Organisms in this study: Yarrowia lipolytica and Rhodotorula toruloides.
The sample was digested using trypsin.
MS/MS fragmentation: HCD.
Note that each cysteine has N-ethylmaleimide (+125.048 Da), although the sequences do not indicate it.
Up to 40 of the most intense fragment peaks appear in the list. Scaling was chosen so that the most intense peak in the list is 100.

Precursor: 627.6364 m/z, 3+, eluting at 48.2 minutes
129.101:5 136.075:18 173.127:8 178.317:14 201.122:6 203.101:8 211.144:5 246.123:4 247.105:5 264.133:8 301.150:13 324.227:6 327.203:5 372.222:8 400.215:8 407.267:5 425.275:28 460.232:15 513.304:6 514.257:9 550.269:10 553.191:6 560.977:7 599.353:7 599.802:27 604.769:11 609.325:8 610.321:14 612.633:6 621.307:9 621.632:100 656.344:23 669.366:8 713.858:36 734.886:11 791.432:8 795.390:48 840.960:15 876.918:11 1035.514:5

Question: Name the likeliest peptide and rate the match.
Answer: QYYDIVREPQEPGMR (confidence 0.99)

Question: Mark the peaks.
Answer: 460.232 y4, 550.269 y9(2+), 599.802 y10(2+), 656.344 y11(2+), 713.858 y12(2+), 795.390 y13(2+), 876.918 y14(2+), 553.191 b4-NH3, 264.133 a2, 621.632 parent-H2O(3+), 136.075 immonium Y

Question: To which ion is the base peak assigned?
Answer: That's parent-H2O(3+) at m/z 621.632, in other words the whole peptide after loss of water.

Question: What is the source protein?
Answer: BY PROTMAP: gi|472582587|gb|EMS20265.1| WD repeat protein [Rhodosporidium toruloides NP11] gi|647399093|emb|CDR43533.1| RHTO0S08e02740g1_1 [Rhodosporidium toruloides] (FGENESH: predicted gene_5.367, A0A0K3CIB8, Rhodotorula toruloides), residues 181 to 195.